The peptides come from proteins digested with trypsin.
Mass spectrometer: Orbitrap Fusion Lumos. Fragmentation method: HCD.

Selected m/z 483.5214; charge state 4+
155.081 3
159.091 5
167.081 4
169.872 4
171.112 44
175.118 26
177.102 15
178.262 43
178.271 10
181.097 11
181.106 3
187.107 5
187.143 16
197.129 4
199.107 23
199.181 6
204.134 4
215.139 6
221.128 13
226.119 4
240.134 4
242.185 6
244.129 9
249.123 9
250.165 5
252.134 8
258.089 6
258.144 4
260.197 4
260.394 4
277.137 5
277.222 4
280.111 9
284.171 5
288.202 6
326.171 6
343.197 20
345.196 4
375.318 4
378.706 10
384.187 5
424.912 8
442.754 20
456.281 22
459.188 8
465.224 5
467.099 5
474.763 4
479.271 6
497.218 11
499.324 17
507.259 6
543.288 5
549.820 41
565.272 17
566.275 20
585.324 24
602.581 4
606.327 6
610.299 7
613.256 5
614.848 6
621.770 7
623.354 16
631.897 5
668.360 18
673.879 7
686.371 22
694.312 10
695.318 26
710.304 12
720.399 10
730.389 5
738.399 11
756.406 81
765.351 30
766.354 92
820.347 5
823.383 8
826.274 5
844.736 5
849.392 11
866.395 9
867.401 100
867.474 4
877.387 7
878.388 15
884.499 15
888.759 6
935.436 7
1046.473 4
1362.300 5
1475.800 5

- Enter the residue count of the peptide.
  Residue count: 17.

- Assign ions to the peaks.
  - 226.119: b2-H2O
- 240.134: int(PAA)
- 242.185: y2-H2O
- 244.129: b2
- 250.165: y5^2+
- 260.197: y2
- 326.171: b3-NH3
- 343.197: b3
- 378.706: y7^2+
- 424.912: b11^3+
- 442.754: y8^2+
- 456.281: b4
- 497.218: int(PC[Carbamidomethyl]PAA)
- 499.324: y5
- 549.820: y10^2+
- 585.324: b5
- 610.299: int(PC[Carbamidomethyl]PAAI)
- 623.354: y11^2+
- 668.360: b6-H2O
- 673.879: y12^2+
- 686.371: b6
- 738.399: y13^2+
- 756.406: y7
- 867.474: y8-NH3
- 884.499: y8
- 1475.800: y13

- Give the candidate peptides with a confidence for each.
  KDVLETFTIKPC[Carbamidomethyl]PAAIK, probability 99%

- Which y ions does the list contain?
  y2, y5, y7, y8, y10, y11, y12 and y13.

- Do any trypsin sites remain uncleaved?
  Number missed: 1, directly after K1.

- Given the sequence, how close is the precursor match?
  With a calculated m/z of 483.5222, the error comes to -1.7 ppm.